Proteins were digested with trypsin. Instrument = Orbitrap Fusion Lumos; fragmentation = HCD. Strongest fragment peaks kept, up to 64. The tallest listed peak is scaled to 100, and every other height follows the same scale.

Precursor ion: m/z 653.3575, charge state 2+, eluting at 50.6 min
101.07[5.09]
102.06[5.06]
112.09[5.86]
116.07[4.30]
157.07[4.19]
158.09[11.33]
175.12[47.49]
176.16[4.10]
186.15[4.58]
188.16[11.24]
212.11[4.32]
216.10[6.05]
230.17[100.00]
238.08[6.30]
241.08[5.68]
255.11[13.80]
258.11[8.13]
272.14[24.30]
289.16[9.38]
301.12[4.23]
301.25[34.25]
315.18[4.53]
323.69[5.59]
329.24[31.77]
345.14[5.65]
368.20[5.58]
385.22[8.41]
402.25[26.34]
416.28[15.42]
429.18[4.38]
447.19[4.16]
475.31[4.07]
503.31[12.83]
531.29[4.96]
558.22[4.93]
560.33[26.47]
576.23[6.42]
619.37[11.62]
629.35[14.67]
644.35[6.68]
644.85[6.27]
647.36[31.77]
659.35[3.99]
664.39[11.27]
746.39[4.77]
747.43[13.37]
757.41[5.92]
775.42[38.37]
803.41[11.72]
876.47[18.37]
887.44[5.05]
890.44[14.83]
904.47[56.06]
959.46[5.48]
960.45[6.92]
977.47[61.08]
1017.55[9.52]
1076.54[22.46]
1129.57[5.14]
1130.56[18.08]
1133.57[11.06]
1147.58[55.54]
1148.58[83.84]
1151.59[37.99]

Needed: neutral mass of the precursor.
With 1.00728 as the proton mass, (m/z − 1.00728) × 2 = 1304.700 Da.

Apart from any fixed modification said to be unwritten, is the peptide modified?
Yes. On the peptide: a TMT 6/10/11-plex tag on the N-terminus.

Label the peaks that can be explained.
175.12 = y1, 289.16 = y2, 402.25 = y3, 531.29 = y4, 659.35 = y5, 746.39 = y6, 803.41 = y7, 890.44 = y8, 977.47 = y9, 329.24 = b1, 416.28 = b2, 503.31 = b3, 560.33 = b4, 647.36 = b5, 775.42 = b6, 904.47 = b7, 1017.55 = b8, 158.09 = y1-NH3, 272.14 = y2-NH3, 385.22 = y3-NH3, 959.46 = y9-H2O, 960.45 = y9-NH3, 629.35 = b5-H2O, 757.41 = b6-H2O, 887.44 = b7-NH3, 301.25 = a1, 475.31 = a3, 619.37 = a5, 747.43 = a6, 876.47 = a7, 644.35 = precursor-H2O 2+, 644.85 = precursor-NH3 2+, 216.10 = internal-SQ, 258.11 = internal-QE, 345.14 = internal-SQE, 101.07 = imm. Q, 102.06 = imm. E, 112.09 = imm. R-NH3, 230.17 = intact tag

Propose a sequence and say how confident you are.
1) [+229.1629]-VSSGSQELNR 99%

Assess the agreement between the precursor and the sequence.
The error is +9.0 ppm, given a calculated m/z of 653.3516.

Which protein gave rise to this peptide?
DNA repair protein RadA (radA, B8G1T4), residues 66 to 75.

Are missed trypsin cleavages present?
Missed cleavages: none.